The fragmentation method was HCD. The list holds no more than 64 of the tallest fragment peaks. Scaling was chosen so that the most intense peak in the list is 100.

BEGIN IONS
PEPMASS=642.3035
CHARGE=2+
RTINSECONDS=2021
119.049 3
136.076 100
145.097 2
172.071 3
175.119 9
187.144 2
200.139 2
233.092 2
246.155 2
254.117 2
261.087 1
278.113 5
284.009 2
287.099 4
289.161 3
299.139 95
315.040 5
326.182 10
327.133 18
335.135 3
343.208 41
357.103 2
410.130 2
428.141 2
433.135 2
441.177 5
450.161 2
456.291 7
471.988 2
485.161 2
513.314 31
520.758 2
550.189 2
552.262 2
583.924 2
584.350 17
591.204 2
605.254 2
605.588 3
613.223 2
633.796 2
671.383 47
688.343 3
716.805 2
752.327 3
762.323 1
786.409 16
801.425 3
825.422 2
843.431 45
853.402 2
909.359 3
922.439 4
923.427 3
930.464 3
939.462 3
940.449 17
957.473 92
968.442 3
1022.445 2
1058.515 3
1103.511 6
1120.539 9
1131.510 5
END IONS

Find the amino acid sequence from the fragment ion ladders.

Given a precursor m/z of 642.3035 and a charge of 2+, the neutral mass equals 1282.592 Da.

y ladder as read from the C-terminus, with water plus a proton (19.018) as the base:
y1 175.119: +156.101 = R
y2 246.155: +71.036 = A
y3 343.208: +97.053 = P
y4 456.291: +113.083 = L/I
y5 513.314: +57.023 = G
y6 584.350: +71.036 = A
y7 671.383: +87.033 = S
y8 786.409: +115.026 = D
y9 843.431: +57.022 = G
y10 957.473: +114.042 = N
y11 1120.539: +163.066 = Y
Taking the last y ion from MH+ leaves 163.06 = Y

b ladder, starting at 1.007 for a proton, read from the N-terminus:
b2 327.133: +326.126 = a gap consistent with Y + Y
b3 441.177: +114.044 = N
b5 613.223: +172.046 = a gap (could be D + G, in either order)

Peptide matched to the spectrum: YYNGDSAGLPAR, computed mass 1282.594 Da. The mass differences alone cannot distinguish L from I.

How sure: high, 99%
Annotated peaks:
mz,ion
136.08,imm(Y)
172.07,internal NG
175.12,y1
246.16,y2
278.11,internal YN
287.10,internal NGD
299.14,a2
326.18,y3-NH3
327.13,b2
335.14,internal YNG
343.21,y3
441.18,b3
450.16,internal YNGD
456.29,y4
513.31,y5
552.26,y11-NH3^2+
584.35,y6
613.22,b5
633.80,parent-NH3^2+
671.38,y7
786.41,y8
825.42,y9-H2O
843.43,y9
939.46,y10-H2O
940.45,y10-NH3
957.47,y10
1103.51,y11-NH3
1120.54,y11